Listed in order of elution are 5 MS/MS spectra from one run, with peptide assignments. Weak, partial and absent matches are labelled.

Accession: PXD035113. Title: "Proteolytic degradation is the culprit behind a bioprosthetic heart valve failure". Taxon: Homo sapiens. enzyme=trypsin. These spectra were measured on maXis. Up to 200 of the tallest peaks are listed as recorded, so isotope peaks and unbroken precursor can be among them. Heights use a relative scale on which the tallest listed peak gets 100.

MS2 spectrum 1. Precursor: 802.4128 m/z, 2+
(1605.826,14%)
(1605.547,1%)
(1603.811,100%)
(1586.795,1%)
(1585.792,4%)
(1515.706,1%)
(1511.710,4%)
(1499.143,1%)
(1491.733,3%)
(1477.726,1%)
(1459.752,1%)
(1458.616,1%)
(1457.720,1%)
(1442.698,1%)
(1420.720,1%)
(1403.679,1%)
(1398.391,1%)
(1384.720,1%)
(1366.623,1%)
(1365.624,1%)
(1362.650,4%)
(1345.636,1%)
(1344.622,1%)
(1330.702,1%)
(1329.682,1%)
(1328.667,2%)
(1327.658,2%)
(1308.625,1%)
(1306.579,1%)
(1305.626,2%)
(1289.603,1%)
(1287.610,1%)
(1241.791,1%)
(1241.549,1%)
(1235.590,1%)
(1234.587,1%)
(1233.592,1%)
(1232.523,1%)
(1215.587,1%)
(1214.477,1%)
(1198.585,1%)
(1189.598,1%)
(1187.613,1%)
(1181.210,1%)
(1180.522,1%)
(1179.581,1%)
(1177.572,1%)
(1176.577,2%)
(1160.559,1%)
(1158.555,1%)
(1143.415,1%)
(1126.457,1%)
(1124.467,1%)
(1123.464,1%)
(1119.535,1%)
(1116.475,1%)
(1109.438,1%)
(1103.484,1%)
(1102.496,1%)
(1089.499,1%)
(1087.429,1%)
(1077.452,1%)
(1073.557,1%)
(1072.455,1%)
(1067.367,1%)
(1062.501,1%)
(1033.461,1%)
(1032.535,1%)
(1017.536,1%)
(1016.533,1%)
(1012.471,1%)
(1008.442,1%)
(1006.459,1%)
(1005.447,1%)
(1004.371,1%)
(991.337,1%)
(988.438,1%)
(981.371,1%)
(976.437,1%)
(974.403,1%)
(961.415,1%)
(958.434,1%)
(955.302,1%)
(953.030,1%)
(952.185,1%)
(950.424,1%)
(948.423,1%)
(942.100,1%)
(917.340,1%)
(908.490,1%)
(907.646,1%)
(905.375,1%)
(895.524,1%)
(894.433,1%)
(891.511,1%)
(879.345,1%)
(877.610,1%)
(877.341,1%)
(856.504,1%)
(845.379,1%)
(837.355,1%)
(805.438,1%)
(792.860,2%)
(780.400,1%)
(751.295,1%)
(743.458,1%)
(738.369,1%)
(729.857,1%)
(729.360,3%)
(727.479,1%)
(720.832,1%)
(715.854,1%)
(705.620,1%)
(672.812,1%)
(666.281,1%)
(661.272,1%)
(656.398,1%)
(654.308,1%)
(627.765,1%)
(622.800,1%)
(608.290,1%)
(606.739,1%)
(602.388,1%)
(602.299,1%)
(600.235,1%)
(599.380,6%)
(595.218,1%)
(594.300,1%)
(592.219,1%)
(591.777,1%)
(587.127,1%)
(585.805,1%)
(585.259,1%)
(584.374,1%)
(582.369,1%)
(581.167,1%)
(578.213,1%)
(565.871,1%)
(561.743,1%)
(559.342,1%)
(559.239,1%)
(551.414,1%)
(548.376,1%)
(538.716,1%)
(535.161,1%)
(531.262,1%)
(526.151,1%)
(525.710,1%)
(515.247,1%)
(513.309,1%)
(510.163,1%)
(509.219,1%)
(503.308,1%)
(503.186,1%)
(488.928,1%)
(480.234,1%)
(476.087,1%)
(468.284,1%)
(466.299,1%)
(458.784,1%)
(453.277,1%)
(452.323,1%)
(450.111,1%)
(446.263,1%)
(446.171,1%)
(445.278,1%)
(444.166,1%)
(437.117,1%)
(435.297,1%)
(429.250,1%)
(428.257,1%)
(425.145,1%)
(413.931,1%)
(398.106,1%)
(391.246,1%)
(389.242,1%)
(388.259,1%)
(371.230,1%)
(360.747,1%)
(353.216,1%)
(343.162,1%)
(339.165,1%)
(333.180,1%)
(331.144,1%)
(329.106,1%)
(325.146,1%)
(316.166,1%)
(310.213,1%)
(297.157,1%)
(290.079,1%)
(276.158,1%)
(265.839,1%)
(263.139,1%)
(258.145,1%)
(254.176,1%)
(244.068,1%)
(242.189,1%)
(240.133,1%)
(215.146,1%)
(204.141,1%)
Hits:
1. [Carbamidomethyl]-LKEC[Carbamidomethyl]C[Carbamidomethyl]EKPLLEK (0.25)
2. LK[Carbamidomethyl]EC[Carbamidomethyl]C[Carbamidomethyl]EKPLLEK (0.05)
Fragment matches under the best match:
276.158	y2
389.242	y3
599.380	y5
727.479	y6
856.504	y7
1016.533	y8
1176.577	y9
1305.626	y10
428.257	b3
1005.447	b7
1102.496	b8
1215.587	b9
608.290	b9++
1328.667	b10
1457.720	b11
729.360	b11++
258.145	y2-H2O
371.230	y3-H2O
1158.555	y9-H2O
1287.610	y10-H2O
988.438	b7-NH3
1198.585	b9-NH3
729.857	b11++ isotope
1017.536	y8 isotope
1177.572	y9 isotope

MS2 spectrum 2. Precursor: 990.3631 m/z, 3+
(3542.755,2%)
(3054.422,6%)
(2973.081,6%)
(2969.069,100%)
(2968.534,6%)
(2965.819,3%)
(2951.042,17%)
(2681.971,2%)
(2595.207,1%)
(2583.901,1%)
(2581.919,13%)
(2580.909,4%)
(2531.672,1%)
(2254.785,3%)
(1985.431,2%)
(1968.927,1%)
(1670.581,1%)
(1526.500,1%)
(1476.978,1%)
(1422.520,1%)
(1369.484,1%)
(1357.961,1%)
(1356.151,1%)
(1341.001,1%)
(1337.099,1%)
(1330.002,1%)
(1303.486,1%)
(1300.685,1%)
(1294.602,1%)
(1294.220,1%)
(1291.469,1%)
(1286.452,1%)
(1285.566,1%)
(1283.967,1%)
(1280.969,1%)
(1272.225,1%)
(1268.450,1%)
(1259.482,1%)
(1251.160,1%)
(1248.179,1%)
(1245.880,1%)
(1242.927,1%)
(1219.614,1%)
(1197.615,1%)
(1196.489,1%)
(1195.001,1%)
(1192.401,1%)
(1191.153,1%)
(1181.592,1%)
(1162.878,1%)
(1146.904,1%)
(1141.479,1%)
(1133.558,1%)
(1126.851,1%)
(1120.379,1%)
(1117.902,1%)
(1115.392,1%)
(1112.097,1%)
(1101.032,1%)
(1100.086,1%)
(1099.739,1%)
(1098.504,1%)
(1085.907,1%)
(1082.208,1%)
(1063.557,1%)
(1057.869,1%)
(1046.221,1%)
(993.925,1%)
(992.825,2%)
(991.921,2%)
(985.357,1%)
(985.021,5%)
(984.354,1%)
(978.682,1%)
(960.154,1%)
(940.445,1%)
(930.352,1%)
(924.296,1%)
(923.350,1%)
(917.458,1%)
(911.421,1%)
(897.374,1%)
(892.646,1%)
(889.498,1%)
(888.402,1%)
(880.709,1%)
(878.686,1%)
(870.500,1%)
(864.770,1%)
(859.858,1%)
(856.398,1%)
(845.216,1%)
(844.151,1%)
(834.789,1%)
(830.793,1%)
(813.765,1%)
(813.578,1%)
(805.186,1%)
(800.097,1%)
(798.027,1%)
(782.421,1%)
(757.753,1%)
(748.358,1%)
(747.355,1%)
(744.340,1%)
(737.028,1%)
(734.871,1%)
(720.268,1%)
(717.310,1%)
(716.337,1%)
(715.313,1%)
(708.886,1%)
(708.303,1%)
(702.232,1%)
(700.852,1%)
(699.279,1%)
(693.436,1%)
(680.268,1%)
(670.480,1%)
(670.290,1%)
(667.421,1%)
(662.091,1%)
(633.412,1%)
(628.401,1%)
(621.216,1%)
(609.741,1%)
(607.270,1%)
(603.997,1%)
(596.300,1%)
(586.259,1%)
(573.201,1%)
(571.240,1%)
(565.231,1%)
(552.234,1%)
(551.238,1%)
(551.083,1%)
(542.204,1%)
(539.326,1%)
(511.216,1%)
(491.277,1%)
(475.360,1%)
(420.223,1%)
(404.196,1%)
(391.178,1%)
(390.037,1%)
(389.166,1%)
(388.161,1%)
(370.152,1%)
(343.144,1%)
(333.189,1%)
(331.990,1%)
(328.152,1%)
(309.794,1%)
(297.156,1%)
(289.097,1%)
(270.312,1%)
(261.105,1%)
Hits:
1. QC[Carbamidomethyl]VPTEPC[Carbamidomethyl]EDAEDDC[Carbamidomethyl]GNDFQC[Carbamidomethyl]STGR with a sodium ion in place of a proton (+21.982 Da) (unlocalised) (0.40)
Fragment matches:
333.189	y3
420.223	y4
708.303	y6
1141.479	y10
571.240	y10++
830.793	y14++
2254.785	y19
1192.401	y20++
1242.927	y21++
2581.919	y22
1291.469	y22++
1341.001	y23++
289.097	b2
388.161	b3
586.259	b5
715.313	b6
757.753	y13-NH3++
370.152	b3-H2O
261.105	a2
984.354	precursor-H2O+++
2969.069	precursor
389.166	b3 isotope

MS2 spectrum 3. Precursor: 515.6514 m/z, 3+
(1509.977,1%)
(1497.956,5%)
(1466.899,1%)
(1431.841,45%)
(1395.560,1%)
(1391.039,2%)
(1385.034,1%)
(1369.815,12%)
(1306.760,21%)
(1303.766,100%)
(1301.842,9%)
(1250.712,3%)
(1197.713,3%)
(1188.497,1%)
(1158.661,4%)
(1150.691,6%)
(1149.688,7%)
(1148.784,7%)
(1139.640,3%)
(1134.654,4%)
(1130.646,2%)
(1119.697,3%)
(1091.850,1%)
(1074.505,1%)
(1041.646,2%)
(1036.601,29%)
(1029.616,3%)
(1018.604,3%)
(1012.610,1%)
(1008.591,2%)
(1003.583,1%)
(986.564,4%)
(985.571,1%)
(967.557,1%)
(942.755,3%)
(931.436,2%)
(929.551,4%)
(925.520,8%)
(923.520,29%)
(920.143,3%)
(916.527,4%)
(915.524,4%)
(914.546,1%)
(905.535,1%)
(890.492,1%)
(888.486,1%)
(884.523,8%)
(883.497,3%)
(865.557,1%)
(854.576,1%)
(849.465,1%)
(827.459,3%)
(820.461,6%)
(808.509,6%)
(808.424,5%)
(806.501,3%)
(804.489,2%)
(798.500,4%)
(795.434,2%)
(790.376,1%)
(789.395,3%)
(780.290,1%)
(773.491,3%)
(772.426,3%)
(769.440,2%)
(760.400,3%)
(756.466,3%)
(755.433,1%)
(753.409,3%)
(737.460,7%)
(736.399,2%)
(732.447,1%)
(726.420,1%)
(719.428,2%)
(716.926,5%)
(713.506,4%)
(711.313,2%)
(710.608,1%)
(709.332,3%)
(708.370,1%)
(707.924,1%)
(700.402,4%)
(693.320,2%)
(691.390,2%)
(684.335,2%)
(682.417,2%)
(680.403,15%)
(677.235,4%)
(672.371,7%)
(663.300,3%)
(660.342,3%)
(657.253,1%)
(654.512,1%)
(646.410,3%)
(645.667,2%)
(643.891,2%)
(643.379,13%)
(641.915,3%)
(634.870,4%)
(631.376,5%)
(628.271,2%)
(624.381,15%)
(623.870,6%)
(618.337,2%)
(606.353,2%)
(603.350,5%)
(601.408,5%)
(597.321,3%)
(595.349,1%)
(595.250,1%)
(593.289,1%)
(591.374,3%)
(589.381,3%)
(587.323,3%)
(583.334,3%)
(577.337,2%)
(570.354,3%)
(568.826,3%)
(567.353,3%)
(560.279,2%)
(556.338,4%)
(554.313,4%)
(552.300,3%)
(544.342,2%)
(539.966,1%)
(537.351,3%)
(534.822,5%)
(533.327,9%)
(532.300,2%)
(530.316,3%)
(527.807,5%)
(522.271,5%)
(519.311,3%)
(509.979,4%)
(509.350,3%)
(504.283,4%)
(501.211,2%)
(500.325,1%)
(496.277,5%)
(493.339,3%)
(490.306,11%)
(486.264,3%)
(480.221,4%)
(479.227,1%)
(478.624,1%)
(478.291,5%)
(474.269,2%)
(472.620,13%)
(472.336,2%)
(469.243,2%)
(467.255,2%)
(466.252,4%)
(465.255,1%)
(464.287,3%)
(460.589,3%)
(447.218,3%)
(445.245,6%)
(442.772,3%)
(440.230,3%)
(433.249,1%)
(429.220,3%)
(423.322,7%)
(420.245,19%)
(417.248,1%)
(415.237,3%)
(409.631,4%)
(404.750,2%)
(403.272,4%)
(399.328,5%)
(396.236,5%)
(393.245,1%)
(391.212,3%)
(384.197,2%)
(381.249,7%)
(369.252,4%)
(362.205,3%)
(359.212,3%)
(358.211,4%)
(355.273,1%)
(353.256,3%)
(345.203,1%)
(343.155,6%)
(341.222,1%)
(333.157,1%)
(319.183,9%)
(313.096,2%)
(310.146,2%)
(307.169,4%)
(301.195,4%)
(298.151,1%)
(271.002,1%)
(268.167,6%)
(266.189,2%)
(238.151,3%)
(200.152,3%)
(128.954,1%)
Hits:
1. LKGPLLN[Deamidated]KFLTTAK (0.99)
Modifications: deamidation on N7; Intensity explained: 39%; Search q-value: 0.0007
Fragment matches:
420.245	y4
533.327	y5
680.403	y6
404.750	y7++
923.520	y8
1036.601	y9
1149.688	y10
623.870	y11++
1303.766	y12
1431.841	y13
509.350	b5
737.460	b7
865.557	b8
1012.610	b9
396.236	y7-NH3++
1018.604	y9-H2O
643.379	y12-H2O++
707.924	y13-NH3++
509.979	precursor-NH3+++
268.167	GPL internal
362.205	FLT internal
381.249	GPLL internal
490.306	KFLT internal
504.283	LN[Deamidated]KF internal
567.353	PLLN[Deamidated]K internal
1150.691	y10 isotope

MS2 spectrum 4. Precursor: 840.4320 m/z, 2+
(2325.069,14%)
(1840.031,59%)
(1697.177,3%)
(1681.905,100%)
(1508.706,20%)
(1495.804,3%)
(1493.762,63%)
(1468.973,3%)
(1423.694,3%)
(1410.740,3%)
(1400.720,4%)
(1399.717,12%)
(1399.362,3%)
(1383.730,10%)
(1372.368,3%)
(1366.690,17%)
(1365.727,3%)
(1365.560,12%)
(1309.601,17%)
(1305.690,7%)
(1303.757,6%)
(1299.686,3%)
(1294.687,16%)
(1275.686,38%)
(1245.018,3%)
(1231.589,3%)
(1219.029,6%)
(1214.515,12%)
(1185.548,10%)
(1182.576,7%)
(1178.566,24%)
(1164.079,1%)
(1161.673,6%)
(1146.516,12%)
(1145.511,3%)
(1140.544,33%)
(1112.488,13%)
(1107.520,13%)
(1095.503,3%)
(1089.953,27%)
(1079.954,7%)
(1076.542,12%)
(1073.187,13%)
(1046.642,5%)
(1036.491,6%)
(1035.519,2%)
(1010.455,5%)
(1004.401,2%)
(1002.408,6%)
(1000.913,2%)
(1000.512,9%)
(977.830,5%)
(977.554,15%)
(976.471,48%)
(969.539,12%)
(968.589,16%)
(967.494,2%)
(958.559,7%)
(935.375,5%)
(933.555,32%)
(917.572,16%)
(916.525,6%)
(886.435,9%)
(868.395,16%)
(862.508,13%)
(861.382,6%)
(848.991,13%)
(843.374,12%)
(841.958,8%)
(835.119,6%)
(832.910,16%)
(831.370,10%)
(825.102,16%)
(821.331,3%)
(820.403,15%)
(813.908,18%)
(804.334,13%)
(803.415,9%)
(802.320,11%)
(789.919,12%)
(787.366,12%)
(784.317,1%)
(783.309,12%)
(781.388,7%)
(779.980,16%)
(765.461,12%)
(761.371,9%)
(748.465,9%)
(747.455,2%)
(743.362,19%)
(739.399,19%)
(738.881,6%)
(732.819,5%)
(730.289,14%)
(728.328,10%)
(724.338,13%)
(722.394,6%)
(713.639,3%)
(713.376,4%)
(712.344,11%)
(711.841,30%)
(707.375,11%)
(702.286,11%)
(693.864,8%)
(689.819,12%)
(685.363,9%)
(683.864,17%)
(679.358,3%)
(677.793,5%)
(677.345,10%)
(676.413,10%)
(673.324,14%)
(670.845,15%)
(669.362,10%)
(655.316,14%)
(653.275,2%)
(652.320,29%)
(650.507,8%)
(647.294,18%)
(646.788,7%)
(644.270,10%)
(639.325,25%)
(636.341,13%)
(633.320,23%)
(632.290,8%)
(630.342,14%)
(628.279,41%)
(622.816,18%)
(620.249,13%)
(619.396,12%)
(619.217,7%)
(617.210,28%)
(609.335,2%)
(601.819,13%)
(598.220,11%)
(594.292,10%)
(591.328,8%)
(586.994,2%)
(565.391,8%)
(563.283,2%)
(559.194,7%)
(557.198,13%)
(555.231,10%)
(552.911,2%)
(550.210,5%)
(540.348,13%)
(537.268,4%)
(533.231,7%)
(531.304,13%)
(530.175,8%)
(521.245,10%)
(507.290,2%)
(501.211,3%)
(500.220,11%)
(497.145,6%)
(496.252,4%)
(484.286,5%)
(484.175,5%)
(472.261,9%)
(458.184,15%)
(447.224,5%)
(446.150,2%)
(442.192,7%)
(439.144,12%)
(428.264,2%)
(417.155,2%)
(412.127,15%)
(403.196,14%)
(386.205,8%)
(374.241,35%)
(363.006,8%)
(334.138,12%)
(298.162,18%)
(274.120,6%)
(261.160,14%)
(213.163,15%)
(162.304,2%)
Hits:
1. STTDNDIALLHLAQPA (0.45)
Fragment matches:
386.205	y4
636.341	y6
862.508	y8
933.555	y9
1046.642	y10
1161.673	y11
1275.686	y12
1294.687	b12
1493.762	b14
916.525	y9-NH3
617.210	b6-NH3
730.289	b7-NH3
639.325	b12-NH3++
738.881	b14-NH3++

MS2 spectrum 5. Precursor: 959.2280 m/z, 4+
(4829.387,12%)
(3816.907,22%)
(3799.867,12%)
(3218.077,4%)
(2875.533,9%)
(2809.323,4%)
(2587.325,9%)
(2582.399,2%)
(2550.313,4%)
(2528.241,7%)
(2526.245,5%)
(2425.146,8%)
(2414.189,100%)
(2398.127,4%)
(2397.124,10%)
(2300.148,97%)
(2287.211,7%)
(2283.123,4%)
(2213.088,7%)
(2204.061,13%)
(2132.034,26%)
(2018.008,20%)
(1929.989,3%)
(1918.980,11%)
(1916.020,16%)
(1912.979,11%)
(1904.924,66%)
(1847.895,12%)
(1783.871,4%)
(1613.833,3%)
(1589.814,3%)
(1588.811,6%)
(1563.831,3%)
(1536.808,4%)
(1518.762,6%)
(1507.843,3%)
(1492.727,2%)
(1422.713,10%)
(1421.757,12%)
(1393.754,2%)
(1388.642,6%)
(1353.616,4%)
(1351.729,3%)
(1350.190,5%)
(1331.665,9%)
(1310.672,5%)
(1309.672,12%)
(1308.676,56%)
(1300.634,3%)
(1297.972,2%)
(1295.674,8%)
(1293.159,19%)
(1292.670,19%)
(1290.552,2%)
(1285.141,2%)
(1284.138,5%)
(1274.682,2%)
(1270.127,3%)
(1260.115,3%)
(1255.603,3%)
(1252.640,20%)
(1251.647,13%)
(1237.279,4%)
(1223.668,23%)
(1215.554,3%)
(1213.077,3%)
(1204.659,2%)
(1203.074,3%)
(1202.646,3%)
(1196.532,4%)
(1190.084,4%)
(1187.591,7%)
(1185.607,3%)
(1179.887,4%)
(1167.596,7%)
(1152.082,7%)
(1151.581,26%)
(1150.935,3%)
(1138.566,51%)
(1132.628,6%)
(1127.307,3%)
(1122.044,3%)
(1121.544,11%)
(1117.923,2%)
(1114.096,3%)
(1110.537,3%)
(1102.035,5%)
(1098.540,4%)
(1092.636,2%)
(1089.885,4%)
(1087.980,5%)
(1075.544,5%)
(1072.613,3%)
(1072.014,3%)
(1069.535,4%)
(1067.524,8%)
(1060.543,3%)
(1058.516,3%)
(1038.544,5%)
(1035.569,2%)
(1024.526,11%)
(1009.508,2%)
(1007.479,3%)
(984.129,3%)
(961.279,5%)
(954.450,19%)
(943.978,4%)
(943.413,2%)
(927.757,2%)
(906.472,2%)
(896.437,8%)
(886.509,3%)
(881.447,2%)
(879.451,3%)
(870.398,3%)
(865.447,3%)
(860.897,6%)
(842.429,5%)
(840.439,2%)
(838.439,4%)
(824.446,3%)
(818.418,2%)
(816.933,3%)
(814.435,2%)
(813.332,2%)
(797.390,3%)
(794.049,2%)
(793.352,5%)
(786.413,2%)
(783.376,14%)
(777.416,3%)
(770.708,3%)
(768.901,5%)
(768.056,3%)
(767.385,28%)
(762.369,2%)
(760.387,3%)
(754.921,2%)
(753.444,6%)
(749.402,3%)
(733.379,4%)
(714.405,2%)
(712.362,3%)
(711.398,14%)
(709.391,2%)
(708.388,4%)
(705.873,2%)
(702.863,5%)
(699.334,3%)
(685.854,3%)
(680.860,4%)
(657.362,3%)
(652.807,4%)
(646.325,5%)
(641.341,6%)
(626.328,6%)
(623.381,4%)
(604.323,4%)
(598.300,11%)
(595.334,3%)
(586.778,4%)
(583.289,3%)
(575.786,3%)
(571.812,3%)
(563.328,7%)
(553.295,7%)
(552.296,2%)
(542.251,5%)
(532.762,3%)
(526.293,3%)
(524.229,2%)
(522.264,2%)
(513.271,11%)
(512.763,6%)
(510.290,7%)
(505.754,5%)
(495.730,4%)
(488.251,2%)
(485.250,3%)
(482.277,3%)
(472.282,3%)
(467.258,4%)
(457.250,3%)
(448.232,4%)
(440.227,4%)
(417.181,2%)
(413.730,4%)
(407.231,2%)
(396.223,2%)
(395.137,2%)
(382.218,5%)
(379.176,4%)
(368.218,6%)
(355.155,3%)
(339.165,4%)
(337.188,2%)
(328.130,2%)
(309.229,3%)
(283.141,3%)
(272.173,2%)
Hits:
1. FQEHLQLQNLGIN[Ammonia-loss]P[Oxidation]ANIGFSTLTMESDKFIC[Carbamidomethyl]IR (0.40)
Fragment matches:
448.232	y3
708.388	y5
1038.544	y8
1167.596	y9
1613.833	y13
1847.895	y15
1904.924	y16
2018.008	y17
1009.508	y17++
2132.034	y18
1102.035	y19++
2526.245	y22
1060.543	y28+++
783.376	b6
1024.526	b8
512.763	b8++
1138.566	b9
1251.647	b10
626.328	b10++
1308.676	b11
1421.757	b12
1518.762	b13
1929.989	b17
1067.524	b19++
467.258	y7-H2O++
575.786	y9-NH3++
943.978	y16-H2O++
524.229	b4-H2O
879.451	b7-NH3
440.227	b7-NH3++
1007.479	b8-NH3
1121.544	b9-NH3
646.325	b11-NH3++
702.863	b12-NH3++
1912.979	b17-NH3
1058.516	b19-H2O++
2204.061	b20-NH3
1260.115	b23-NH3++
1393.754	a12
709.391	y5 isotope
1252.640	b10 isotope
1309.672	b11 isotope
1310.672	b11 2nd isotope